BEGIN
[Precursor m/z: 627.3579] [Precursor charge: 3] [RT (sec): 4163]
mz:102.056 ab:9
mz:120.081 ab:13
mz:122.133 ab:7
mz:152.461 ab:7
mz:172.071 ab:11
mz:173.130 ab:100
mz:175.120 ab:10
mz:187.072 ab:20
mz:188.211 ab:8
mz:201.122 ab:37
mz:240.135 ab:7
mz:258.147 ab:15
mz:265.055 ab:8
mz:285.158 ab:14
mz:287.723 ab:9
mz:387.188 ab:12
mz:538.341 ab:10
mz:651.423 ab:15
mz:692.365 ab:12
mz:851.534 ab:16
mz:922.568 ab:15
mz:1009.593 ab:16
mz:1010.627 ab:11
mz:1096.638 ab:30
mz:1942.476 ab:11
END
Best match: SLGEIGNLSSASILHILR
ID confidence: 0.99
Other candidates: none found
Intensity explained: 74%
Backbone bonds with an ion: 10 of 17
Source protein: Methyl-branched alkylpyrone synthesis polyketide synthase-like Pks11 (pks11, P9WPF3)
Protein's organism: Mycobacterium tuberculosis
Annotation: int(GN) at 172.07; a2 at 173.13; y1 at 175.12; int(GE) at 187.07; b2 at 201.12; b3-H2O at 240.14; b3 at 258.15; b4 at 387.19; y4 at 538.34; y5 at 651.42; y7 at 851.53; y8 at 922.57; y9 at 1009.59; y10 at 1096.64

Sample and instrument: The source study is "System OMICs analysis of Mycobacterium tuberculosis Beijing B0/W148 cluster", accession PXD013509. The sample originates from Mycobacterium tuberculosis. Conditions of this sample: material: cells; medium: Middlebrook 7H9 with OADC; extract: whole-cell lysate, in-gel trypsin digest. The protein sample was treated with trypsin for digestion. Mass spectrometer: Q Exactive.